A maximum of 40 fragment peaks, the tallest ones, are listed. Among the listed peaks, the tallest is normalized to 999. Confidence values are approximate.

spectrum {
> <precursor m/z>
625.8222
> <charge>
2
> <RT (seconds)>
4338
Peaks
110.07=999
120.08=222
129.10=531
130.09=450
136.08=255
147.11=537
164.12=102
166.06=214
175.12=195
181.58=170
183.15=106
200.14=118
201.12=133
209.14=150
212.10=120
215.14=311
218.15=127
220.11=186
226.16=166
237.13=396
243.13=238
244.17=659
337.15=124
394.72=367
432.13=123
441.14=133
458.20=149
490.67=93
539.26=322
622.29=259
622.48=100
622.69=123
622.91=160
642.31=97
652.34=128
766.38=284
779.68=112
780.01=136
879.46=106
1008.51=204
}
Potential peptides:
#1 LEELNLSYNR: 99%
Modifications: none | Elemental formula: C54H87N15O19 | Error: -0.3 ppm | Cleavages seen: 5 of 9 | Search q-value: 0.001 | Source protein: Podocan (PODN, Q7Z5L7) | Position in protein: 406-415 | Precursor neutral mass: 1249.630 Da
Annotation: [(136.08, "imm. Y"), (175.12, "y1"), (215.14, "a2"), (243.13, "b2"), (539.26, "y4"), (652.34, "y5"), (766.38, "y6"), (1008.51, "y8")]

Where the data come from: Material from Homo sapiens was analysed. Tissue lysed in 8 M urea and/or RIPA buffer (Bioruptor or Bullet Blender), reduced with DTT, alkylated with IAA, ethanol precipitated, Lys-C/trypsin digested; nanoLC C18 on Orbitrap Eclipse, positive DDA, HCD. The sample: material: sural nerve tissue, fresh frozen; extract: RIPA buffer then 8 M urea, Bullet Blender; dose: 10000 µg tissue. The peptides come from proteins digested with trypsin. The instrument in this experiment was Orbitrap Eclipse; ions were fragmented by HCD.